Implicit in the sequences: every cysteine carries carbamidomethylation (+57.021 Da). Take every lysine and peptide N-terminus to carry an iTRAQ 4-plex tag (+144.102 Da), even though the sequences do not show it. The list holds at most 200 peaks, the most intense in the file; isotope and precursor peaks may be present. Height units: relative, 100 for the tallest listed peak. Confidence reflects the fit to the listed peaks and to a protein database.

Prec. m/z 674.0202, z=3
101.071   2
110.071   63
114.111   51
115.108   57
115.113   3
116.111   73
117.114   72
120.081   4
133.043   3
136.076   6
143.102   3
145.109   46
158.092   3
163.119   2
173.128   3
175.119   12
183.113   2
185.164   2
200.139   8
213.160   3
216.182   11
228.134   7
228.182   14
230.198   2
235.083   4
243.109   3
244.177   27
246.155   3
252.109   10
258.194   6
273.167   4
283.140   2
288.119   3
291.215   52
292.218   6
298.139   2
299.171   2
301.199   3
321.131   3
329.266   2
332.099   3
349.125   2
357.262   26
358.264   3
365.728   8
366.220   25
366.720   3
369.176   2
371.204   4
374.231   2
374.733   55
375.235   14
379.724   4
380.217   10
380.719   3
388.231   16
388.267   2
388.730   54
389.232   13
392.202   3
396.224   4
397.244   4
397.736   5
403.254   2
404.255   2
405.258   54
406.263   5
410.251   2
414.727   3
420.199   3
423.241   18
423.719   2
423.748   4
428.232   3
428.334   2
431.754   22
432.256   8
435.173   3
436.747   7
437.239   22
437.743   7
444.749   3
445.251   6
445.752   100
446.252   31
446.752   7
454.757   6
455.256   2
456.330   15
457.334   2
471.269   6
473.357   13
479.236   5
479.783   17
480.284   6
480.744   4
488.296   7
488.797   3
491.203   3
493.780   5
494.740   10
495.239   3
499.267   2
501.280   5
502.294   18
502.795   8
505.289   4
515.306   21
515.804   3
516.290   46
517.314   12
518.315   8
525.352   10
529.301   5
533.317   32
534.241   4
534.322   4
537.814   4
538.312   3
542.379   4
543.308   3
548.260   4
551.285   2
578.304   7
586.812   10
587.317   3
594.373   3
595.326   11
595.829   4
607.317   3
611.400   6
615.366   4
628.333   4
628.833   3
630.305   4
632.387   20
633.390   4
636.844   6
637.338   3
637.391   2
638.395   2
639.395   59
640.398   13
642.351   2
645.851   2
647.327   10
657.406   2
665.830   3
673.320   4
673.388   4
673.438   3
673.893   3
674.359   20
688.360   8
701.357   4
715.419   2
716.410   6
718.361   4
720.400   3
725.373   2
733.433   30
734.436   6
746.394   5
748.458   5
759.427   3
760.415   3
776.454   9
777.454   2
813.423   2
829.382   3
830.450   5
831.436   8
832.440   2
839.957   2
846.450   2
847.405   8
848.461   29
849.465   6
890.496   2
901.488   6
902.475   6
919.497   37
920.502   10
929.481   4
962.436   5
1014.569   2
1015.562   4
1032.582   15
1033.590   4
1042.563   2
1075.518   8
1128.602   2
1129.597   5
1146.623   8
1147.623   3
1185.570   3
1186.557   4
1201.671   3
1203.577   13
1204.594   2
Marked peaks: 291.215 [y1+ +K]; 405.258 [y2+ +N]; 533.317 [y3+ +Q]; 632.387 [y4+ +V]; 733.433 [y5+ +T]; 848.461 [y6+ +D]; 919.497 [y7+ +A]; 1032.582 [y8+ +L]; 1146.623 [y9+ +N]; 642.351 [y10++ +H]; 244.177 [b1+ +V]; 357.262 [b2+ +I]; 456.330 [b3+ +V]; 494.740 [b7++]; 551.285 [b8++ +L]; 388.231 [y2-NH3+]; 515.306 [y3-H2O+]; 516.290 [y3-NH3+]; 715.419 [y5-H2O+]; 716.410 [y5-NH3+]; 830.450 [y6-H2O+]; 831.436 [y6-NH3+]; 901.488 [y7-H2O+]; 902.475 [y7-NH3+]; 1014.569 [y8-H2O+]; 1015.562 [y8-NH3+]; 1129.597 [y9-NH3+]; 839.957 [y14-H3PO4++]; 525.352 [b4-H3PO4+]; 639.395 [b5-H3PO4+]; 776.454 [b6-H3PO4+]; 388.730 [b6-H3PO4++]; 890.496 [b7-H3PO4+]; 445.752 [b7-H3PO4++]; 502.294 [b8-H3PO4++]; 537.814 [b9-H3PO4++]; 595.326 [b10-H3PO4++]; 645.851 [b11-H3PO4++]; 216.182 [a1+]; 329.266 [a2+]; 428.334 [a3+]; 185.164 [int IV-CO]; 200.139 [int NL-CO]; 213.160 [int IV]; 228.134 [int NL]; 243.109 [int QN]; 252.109 [int NH]; 288.119 [int ADT]; 299.171 [int NLA]; 479.236 [int NHNL]; 101.071 [imm(Q)]; 110.071 [imm(H)]; 145.109 [whole tag]; 114.111 [tag reporter]; 115.108 [tag reporter]; 115.113 [tag reporter]; 116.111 [tag reporter]; 117.114 [tag reporter]; 292.218 [y1+ iso1]; 358.264 [b2+ iso1]; 389.232 [b6-H3PO4++ iso1]; 406.263 [y2+ iso1]; 446.252 [b7-H3PO4++ iso1]; 446.752 [b7-H3PO4++ iso2]; 457.334 [b3+ iso1]; 495.239 [b7++ iso1]; 502.795 [b8-H3PO4++ iso1]; 534.322 [y3+ iso1]; 538.312 [b9-H3PO4++ iso1]; 595.829 [b10-H3PO4++ iso1]; 633.390 [y4+ iso1]; 640.398 [b5-H3PO4+ iso1]; 734.436 [y5+ iso1]; 777.454 [b6-H3PO4+ iso1]; 832.440 [y6-NH3+ iso1]; 849.465 [y6+ iso1]; 920.502 [y7+ iso1]; 1033.590 [y8+ iso1]; 1147.623 [y9+ iso1]
Plausible peptides:
1. VIVS[Phospho]NHNLADTVQNK [confident, 98%]
Formula: C78[13C]6H143N24[15N]2O29P; Precursor error: -0.3 ppm; Explained intensity: 66%; Bond coverage: 13 of 14; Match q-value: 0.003; Species: Mus musculus; Order not fixed by the main ion series: S4-N5

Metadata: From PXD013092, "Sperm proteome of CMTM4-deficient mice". Biological source: Mus musculus. Sample conditions: material: sperm; itraq mix: Cmtm4 knockout and wild type. The digesting enzyme was trypsin. Acquisition was done on Q Exactive.